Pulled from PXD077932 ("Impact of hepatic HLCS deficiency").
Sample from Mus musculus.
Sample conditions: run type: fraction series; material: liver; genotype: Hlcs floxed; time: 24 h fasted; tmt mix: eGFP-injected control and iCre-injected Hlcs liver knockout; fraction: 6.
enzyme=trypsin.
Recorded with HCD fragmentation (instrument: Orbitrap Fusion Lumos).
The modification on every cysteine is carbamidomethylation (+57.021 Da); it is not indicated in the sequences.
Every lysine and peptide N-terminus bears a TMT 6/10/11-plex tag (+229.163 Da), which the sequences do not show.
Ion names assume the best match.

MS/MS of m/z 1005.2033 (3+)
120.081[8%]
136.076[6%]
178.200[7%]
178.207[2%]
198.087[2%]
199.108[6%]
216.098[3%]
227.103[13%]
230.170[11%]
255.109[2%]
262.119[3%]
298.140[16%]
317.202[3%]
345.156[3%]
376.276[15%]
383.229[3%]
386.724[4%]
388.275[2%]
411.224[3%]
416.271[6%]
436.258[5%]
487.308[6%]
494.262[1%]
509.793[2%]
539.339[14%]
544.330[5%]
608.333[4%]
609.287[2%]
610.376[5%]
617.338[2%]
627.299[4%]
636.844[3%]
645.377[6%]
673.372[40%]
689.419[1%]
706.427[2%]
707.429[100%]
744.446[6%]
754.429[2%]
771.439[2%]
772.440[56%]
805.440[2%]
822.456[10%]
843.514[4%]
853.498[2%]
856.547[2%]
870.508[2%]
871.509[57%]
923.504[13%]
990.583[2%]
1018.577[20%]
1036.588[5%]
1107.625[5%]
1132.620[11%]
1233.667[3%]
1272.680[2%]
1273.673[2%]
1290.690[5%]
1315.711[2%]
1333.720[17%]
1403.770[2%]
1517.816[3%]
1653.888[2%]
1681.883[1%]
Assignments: 376.28 is y1 | 539.34 is y2 | 610.38 is y3 | 707.43 is y4 | 822.46 is y5 | 923.50 is y6 | 1036.59 is y7 | 1107.63 is y8 | 1333.72 is y10 | 317.20 is b1 | 416.27 is b2 | 487.31 is b3 | 544.33 is b4 | 673.37 is b5 | 772.44 is b6 | 871.51 is b7 | 1018.58 is b8 | 1132.62 is b9 | 1233.67 is b10 | 1290.69 is b11 | 1403.77 is b12 | 1517.82 is b14 | 689.42 is y4-H2O | 509.79 is y7-H2O(2+) | 1315.71 is y10-H2O | 754.43 is b6-H2O | 853.50 is b7-H2O | 1272.68 is b11-H2O | 1273.67 is b11-NH3 | 388.28 is a2 | 645.38 is a5 | 744.45 is a6 | 843.51 is a7 | 990.58 is a8 | 198.09 is internal NT-H2O | 199.11 is internal PE-CO | 216.10 is internal NT | 227.10 is internal PE | 262.12 is internal FN | 298.14 is internal PEA | 411.22 is internal PEAL | 627.30 is internal PEALTD | 120.08 is F immonium | 136.08 is Y immonium | 230.17 is whole tag
Best hit: SVAGEVVFNTGLGGYPEALTDPAYK [0.99]
PTMs: only the fixed ones; Calculated monoisotopic mass: 3012.5850 Da; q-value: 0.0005; Species: Mus musculus; Neutral mass: 3012.588 Da; Termini: one end was not made by the enzyme